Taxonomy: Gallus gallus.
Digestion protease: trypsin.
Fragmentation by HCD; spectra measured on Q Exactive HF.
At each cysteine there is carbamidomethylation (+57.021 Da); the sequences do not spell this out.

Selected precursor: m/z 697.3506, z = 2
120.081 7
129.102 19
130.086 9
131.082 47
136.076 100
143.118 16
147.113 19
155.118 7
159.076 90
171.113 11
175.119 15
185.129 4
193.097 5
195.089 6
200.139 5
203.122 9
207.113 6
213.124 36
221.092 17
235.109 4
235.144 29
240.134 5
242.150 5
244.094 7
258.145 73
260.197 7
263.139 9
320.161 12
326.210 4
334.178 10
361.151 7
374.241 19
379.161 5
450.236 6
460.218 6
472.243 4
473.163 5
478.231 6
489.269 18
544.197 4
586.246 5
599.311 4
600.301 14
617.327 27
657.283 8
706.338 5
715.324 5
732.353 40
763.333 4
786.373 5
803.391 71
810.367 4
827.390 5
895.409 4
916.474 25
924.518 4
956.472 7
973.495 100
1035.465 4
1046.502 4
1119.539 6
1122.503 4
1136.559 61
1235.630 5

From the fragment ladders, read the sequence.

Since the precursor at m/z 697.3506 has charge 2+, its neutral mass is 1392.687 Da.

Reading the y ions from the C-terminus, with water plus a proton (19.018) as the start:
y1 147.113: +128.095 = K
y2 260.197: +113.084 = L/I
y3 374.241: +114.044 = N
y4 489.269: +115.028 = D
y5 617.327: +128.058 = Q
y6 732.353: +115.026 = D
y7 803.391: +71.038 = A
y8 916.474: +113.083 = L/I
y9 973.495: +57.021 = G
y10 1136.559: +163.064 = Y
y11 1235.630: +99.071 = V
Remainder from the last y ion to MH+: 158.06 = a gap consistent with A + S, or G + T

For the b series, read from the N-terminus and start from a proton (1.007):
b2 159.076: +158.069 = a gap consistent with A + S, or G + T
b3 258.145: +99.069 = V
b5 478.231: +220.086 = a gap consistent with G + Y

Partial sequence: [158.069]VYGLADQDNLK. Mass does not tell L from I, so L stands for either.

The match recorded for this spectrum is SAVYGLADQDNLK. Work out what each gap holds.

SA weighs 158.069, for the gap of 158.069.
Calculated mass 1392.689 Da; observed 1392.687 Da.

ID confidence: 99%
Annotated peaks: {"y9": 973.495, "Imm-Y": 136.076, "b2": 159.076, "b3": 258.145, "y7": 803.391, "y10": 1136.559, "a2": 131.082, "y6": 732.353, "internal-VY-CO": 235.144, "y5": 617.327, "y8": 916.474, "y1-H2O": 129.102, "y1": 147.113, "y3": 374.241, "y4": 489.269, "internal-YG": 221.092, "internal-AV-CO": 143.118, "y5-NH3": 600.301, "internal-VYG": 320.161, "internal-AV": 171.113, "internal-AVY": 334.178, "y1-NH3": 130.086, "internal-VY": 263.139, "internal-DQ": 244.094, "y9-NH3": 956.472, "y2": 260.197, "b5": 478.231, "y10-NH3": 1119.539, "b5-H2O": 460.218, "a5": 450.236, "b3-H2O": 240.134, "y6-NH3": 715.324, "y11": 1235.630, "internal-GLA": 242.150, "internal-YG-CO": 193.097, "internal-DQDN": 473.163, "internal-LA": 185.129, "y4-NH3": 472.243, "y5-H2O": 599.311}